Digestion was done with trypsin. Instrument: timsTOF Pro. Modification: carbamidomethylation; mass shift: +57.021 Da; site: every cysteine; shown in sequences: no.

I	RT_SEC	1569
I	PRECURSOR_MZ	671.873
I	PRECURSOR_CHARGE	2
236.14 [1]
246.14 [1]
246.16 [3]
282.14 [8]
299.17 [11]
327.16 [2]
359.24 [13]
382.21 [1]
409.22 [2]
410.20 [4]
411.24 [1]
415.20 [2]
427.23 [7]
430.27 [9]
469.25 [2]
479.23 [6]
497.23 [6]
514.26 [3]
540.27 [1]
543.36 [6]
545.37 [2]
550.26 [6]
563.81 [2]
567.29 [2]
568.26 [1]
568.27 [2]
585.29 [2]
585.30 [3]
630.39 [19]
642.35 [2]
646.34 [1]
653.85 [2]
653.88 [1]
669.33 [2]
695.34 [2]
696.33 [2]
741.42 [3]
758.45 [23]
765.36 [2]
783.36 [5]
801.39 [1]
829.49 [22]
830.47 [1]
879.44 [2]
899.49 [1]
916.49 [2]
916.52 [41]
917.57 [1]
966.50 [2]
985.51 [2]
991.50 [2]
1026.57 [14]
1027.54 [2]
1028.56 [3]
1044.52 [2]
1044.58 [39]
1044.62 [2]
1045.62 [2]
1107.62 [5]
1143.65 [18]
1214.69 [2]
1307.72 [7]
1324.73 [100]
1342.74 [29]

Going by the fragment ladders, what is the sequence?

In neutral form, the 2+ precursor at m/z 671.873 has a mass of 1341.731 Da.

The y ions, taken from the C-terminus, build up from water plus a proton (19.018):
y2 246.16: +227.14 = a gap that fits A + R, or L/I + N, or Q + V (order open)
y3 359.24: +113.08 = L/I
y4 430.27: +71.03 = A
y5 543.36: +113.09 = L/I
y6 630.39: +87.03 = S
y7 758.45: +128.06 = Q
y8 829.49: +71.04 = A
y9 916.52: +87.03 = S
y10 1044.58: +128.06 = Q
y11 1143.65: +99.07 = V
y12 1214.69: +71.04 = A
Intact peptide (MH+) less the final y ion: 128.05 = Q

From a start of one proton (1.007), the b ions read from the N-terminal end:
b 299.17: +298.16 = a stretch that the mass alone does not identify
b 427.23: +128.06 = Q
b 514.26: +87.03 = S
b 585.30: +71.04 = A

These singly charged ions give only part of the sequence: QAVQSAQSLAL[227.14 Da]. L = Leu or Ile.

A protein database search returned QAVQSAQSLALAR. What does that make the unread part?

227.14 = AR (calculated 227.138)
Its calculated mass is 1341.736 Da, and the precursor gives 1341.731.

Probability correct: 99%
Matched peaks: {"246.16": "y(2)", "282.14": "b(3)-NH3", "299.17": "b(3)", "359.24": "y(3)", "409.22": "b(4)-H2O", "410.20": "b(4)-NH3", "427.23": "b(4)", "430.27": "y(4)", "497.23": "b(5)-NH3", "514.26": "b(5)", "543.36": "y(5)", "563.81": "y(11)-NH3^2", "567.29": "b(6)-H2O", "568.27": "b(6)-NH3", "585.30": "b(6)", "630.39": "y(6)", "695.34": "b(7)-H2O", "696.33": "b(7)-NH3", "741.42": "y(7)-NH3", "758.45": "y(7)", "783.36": "b(8)-NH3", "829.49": "y(8)", "899.49": "y(9)-NH3", "916.52": "y(9)", "966.50": "b(10)-H2O", "1026.57": "y(10)-H2O", "1027.54": "y(10)-NH3", "1044.58": "y(10)", "1143.65": "y(11)", "1214.69": "y(12)", "1342.74": "precursor"}